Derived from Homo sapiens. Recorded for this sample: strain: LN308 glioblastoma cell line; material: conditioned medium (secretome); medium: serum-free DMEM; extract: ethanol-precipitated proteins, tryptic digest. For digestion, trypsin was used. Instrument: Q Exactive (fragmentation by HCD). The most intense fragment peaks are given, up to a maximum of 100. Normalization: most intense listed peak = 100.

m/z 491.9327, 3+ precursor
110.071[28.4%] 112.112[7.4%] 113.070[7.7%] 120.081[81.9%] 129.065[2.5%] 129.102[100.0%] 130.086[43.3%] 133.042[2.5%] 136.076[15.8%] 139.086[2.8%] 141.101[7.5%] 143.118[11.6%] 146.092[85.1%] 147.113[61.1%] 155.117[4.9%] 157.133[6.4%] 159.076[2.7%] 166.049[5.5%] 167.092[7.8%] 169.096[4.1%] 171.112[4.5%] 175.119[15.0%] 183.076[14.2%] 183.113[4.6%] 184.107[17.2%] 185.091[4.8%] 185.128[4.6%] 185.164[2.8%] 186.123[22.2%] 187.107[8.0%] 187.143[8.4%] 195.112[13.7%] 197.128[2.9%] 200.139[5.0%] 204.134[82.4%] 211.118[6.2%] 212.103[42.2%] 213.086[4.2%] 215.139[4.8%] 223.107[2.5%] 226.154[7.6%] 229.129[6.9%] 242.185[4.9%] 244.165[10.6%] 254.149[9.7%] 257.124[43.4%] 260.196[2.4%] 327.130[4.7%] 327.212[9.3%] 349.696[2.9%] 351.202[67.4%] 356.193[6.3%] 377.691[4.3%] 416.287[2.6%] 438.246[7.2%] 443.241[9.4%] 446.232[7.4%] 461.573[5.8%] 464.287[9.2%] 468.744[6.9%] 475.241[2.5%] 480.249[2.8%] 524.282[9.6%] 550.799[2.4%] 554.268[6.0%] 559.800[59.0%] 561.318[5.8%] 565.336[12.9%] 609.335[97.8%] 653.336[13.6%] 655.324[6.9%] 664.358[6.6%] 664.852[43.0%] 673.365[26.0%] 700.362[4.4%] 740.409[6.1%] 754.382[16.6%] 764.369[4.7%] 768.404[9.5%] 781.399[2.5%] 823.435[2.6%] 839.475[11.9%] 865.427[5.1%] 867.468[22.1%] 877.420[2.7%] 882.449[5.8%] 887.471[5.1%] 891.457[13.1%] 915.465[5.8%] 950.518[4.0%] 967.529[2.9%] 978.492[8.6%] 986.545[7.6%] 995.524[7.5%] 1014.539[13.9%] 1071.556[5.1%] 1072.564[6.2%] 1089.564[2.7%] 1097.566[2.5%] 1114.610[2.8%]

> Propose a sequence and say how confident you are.
[+57.0215]-AQVARPGGDTIFGK
ID confidence: 90%

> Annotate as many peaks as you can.
147.113 [y1]; 204.134 [y2]; 351.202 [y3]; 464.287 [y4]; 565.336 [y5]; 891.457 [y9]; 446.232 [y9++]; 524.282 [y10++]; 559.800 [y11++]; 609.335 [y12++]; 673.365 [y13++]; 129.065 [b1]; 257.124 [b2]; 356.193 [b3]; 129.102 [y1-H2O]; 130.086 [y1-NH3]; 186.123 [y2-H2O]; 187.107 [y2-NH3]; 550.799 [y11-H2O++]; 664.358 [y13-H2O++]; 664.852 [y13-NH3++]; 229.129 [a2]; 143.118 [int(VA-CO)]; 171.112 [int(VA)]; 187.143 [int(TI-CO)]; 197.128 [int(TI-H2O)]; 212.103 [int(PGG)]; 215.139 [int(TI)]; 327.130 [int(PGGD)]; 327.212 [int(VAR)]; 120.081 [Imm-F]

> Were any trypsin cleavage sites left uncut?
None.

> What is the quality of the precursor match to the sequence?
Computed m/z 491.9318, giving +1.8 ppm error.